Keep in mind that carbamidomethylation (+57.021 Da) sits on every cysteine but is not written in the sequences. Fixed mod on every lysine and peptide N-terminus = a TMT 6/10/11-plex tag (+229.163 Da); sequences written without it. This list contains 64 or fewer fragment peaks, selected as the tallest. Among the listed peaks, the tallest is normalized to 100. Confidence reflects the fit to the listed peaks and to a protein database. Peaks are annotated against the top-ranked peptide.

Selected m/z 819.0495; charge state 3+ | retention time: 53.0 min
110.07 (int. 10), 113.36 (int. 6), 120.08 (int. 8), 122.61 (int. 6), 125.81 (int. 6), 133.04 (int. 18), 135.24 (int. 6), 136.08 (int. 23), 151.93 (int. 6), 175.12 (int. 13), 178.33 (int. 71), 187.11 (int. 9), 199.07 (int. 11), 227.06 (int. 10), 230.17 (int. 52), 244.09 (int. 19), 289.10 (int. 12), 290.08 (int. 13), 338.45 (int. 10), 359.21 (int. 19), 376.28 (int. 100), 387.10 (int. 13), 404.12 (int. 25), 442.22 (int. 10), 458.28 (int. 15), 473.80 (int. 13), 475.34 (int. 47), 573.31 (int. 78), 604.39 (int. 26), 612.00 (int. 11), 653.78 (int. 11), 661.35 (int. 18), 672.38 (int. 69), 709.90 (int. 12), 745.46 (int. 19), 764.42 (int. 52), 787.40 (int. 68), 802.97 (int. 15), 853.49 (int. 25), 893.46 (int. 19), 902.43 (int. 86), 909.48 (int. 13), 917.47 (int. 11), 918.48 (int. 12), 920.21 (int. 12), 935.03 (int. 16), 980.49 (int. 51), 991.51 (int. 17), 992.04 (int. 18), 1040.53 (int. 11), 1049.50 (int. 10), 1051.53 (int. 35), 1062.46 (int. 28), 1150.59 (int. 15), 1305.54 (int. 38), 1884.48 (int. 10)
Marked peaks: y1 (376.28), y2 (475.34), y3 (604.39), y4 (764.42), y5 (893.46), y6 (980.49), y7 (1051.53), y8 (1150.59), b1 (359.21), b2 (458.28), b3 (573.31), b4 (672.38), b5 (787.40), b6 (902.43), b7 (1062.46), b9 (1305.54), QD internal (244.09), CQ internal (289.10), EC internal (290.08), DCQ internal (404.12), immonium C(cam) (133.04), intact tag (230.17)
Interpretation: EVDVDDCQDVASECEVK
Certainty: 0.99
Other candidates: none
Matched intensity: 65%
Bond coverage: 15 of 16
Source protein: Thioredoxin (TXN, P10599)
Residues: 56-72
Neutral mass: 2454.127 Da
Peptide ends: one end was not made by the enzyme

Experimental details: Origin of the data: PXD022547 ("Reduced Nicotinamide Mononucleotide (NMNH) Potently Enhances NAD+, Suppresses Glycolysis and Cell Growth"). The biological source of the sample is Homo sapiens. Sample details: material: cultured cells. The proteins had been digested by trypsin. Fragmentation: HCD; instrument: Orbitrap Fusion Lumos.